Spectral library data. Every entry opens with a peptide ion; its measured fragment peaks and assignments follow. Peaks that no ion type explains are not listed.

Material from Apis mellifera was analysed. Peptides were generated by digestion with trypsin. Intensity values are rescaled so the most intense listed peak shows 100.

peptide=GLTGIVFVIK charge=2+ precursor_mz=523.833
72.082 <20> V immonium
74.060 <33> T immonium
86.099 <64> L/I immonium
129.100 <5> y1-H2O
130.083 <25> y1-NH3
143.116 <100> a2
147.115 <38> y1
171.116 <22> b2
242.184 <4> y2-H2O
260.194 <19> y2
311.170 <18> b4-H2O
329.177 <5> b4
359.263 <8> y3
424.259 <9> b5-H2O
429.772 <5> y8-H2O²⁺
459.297 <15> int. IVFV
488.328 <7> y4-H2O
495.324 <4> y9²⁺
506.346 <7> y4
605.403 <31> y5
718.473 <16> y6
775.515 <34> y7
876.552 <21> y8
Confidence: very strong, 99%

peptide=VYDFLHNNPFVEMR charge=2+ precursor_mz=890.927
110.074 <100> H immonium
120.080 <29> F immonium
136.075 <41> Y immonium
175.123 <20> y1
306.156 <60> y2
525.248 <14> b4
534.276 <49> y4
702.370 <22> y11²⁺
760.402 <35> y6-H2O
775.405 <33> b6
985.462 <14> b8-H2O
986.436 <34> b8-NH3
1006.459 <28> y8
1126.513 <36> y9-NH3
1143.549 <35> y9
1256.624 <22> y10
Confidence: very strong, 99%

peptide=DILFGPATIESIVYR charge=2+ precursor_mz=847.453
86.099 <12> L/I immonium
201.123 <100> a2
229.114 <65> b2
342.203 <38> b3
565.820 <13> y10-H2O²⁺
619.337 <9> y5-H2O
620.360 <12> y5-NH3
637.377 <9> y5
643.364 <9> b6
667.862 <18> y12-H2O²⁺
766.419 <75> y6
963.555 <13> y8-NH3
980.553 <36> y8
1144.634 <14> b11
1148.621 <25> y10
1205.640 <64> y11
1352.748 <54> y12
Confidence: strong, 90%